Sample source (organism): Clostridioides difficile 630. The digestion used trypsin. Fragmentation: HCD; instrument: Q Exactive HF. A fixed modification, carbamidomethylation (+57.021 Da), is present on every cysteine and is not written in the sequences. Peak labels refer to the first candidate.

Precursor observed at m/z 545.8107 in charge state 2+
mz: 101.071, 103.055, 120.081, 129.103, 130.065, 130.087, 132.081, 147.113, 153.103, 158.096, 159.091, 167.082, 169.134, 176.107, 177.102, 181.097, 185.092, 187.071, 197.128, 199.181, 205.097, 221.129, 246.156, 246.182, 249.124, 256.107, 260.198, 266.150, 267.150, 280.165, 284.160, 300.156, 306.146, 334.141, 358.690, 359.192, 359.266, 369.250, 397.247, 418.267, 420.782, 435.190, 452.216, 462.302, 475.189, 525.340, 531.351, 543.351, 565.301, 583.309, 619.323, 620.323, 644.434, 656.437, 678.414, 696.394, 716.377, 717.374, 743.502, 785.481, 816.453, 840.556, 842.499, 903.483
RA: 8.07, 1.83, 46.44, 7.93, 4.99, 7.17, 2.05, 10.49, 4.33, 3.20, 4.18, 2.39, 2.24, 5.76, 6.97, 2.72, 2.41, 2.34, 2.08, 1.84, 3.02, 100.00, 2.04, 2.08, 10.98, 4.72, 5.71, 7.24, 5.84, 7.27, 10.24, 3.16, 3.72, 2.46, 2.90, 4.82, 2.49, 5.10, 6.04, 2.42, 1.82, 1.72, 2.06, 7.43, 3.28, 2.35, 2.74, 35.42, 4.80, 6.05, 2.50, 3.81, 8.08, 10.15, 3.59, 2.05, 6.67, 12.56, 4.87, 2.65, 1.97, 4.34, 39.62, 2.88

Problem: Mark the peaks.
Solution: y1 = 147.113, y2 = 260.198, y3 = 359.266, y5 = 543.351, y6 = 656.437, y7 = 785.481, y8 = 842.499, b2 = 249.124, b3 = 306.146, b4 = 435.190, y1-H2O = 129.103, y1-NH3 = 130.087, y5-H2O = 525.340, a2 = 221.129, internal PS-H2O = 167.082, internal FG-CO = 177.102, internal PS = 185.092, internal GE = 187.071, internal FG = 205.097, internal PSV-H2O = 266.150, internal PSV = 284.160, internal GEI = 300.156, internal FGE = 334.141, internal IPSV = 397.247, immonium F = 120.081

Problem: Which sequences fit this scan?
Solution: TFGEIPSVIK
How sure: 0.99
Other candidates: none found

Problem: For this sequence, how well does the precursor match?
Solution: Calculated m/z: 545.8108; error: -0.2 ppm.

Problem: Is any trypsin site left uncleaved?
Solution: The peptide contains none.

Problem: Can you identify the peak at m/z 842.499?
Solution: That peak, m/z 842.499, is y8: the last 8 residues (GEIPSVIK), charge 1+.